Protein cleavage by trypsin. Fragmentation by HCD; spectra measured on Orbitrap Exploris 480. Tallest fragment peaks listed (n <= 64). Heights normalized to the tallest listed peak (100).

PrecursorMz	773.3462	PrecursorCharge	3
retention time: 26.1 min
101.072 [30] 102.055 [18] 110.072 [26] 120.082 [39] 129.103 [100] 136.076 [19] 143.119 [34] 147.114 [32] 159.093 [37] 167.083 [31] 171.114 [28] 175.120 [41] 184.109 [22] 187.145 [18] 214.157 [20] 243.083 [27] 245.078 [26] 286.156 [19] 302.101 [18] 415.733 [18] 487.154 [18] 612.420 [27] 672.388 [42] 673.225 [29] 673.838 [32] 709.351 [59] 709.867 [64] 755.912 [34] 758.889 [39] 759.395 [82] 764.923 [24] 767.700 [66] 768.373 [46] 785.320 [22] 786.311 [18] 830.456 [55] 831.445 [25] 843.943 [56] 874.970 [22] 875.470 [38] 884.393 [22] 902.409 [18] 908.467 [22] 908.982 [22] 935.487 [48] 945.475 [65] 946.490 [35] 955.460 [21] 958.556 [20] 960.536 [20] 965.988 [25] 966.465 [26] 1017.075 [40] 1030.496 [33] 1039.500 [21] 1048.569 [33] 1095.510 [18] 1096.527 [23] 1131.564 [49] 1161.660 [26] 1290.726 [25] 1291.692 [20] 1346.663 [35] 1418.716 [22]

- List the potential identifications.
  (-17.03)-QM(+15.99)EDEGLVASQWDASGSGPAKR
Estimated probability: 90%

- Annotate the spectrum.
  Imm-Q = 101.072, Imm-E = 102.055, Imm-W = 159.093, y1 = 175.120, internal-DEG = 302.101, y9++ = 415.733, y7 = 672.388, y13++ = 673.838, y14++ = 709.351, y15++ = 758.889, y9 = 830.456, y17++ = 843.943, y18++ = 908.467, y10 = 945.475, y19++ = 965.988, y20++ = 1030.496, y21-NH3++ = 1095.510, y11 = 1131.564, y13 = 1346.663

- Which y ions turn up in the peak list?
  y1, y7, y9, y10, y11, y13, y14, y15, y17, y18, y19 and y20.

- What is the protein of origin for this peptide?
  PadR family transcriptional regulator (C3Y92_01200, A0A4P6HLG6, Solidesulfovibrio carbinolicus), residues 57 to 78.

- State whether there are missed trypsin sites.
  1 missed, following K21.